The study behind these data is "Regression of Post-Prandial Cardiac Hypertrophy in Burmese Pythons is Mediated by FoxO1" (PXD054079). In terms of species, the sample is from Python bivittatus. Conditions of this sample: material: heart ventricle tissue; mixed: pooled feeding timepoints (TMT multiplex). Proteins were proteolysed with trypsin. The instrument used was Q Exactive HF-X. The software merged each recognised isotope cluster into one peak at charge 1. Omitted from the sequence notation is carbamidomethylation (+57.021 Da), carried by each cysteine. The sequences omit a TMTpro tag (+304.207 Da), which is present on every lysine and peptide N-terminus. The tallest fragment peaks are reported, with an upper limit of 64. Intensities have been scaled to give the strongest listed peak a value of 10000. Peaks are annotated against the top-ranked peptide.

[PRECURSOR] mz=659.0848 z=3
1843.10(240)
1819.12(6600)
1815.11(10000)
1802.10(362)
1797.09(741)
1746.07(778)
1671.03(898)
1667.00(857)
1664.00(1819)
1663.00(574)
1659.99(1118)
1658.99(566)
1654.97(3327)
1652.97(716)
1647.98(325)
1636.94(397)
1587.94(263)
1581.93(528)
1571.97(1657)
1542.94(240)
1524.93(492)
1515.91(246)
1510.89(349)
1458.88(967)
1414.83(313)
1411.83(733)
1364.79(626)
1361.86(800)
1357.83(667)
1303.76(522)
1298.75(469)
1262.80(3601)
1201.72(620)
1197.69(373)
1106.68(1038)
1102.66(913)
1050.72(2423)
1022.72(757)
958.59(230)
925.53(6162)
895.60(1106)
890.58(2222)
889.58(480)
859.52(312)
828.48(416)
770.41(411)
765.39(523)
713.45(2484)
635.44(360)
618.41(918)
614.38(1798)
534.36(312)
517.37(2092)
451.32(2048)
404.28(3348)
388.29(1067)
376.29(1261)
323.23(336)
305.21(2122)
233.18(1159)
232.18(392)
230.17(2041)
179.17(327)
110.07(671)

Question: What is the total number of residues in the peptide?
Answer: Its length is 9 residues.

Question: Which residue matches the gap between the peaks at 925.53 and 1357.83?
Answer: Delta = 432.30; match: lysine (K) with a TMTpro tag (residue mass 432.30).

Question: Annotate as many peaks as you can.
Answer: 925.53 (y5); 1262.80 (b6); 404.28 (b1); 713.45 (y3); 1050.72 (b4); 305.21 (whole tag); 517.37 (b2); 451.32 (y1); 614.38 (y2); 1571.97 (y8); 376.29 (a1); 1458.88 (y7); 618.41 (b3); 1361.86 (b7); 1022.72 (a4); 1357.83 (y6); 1524.93 (b8); 828.48 (y4)

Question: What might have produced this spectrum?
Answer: VITKPDVYK (confidence 99%)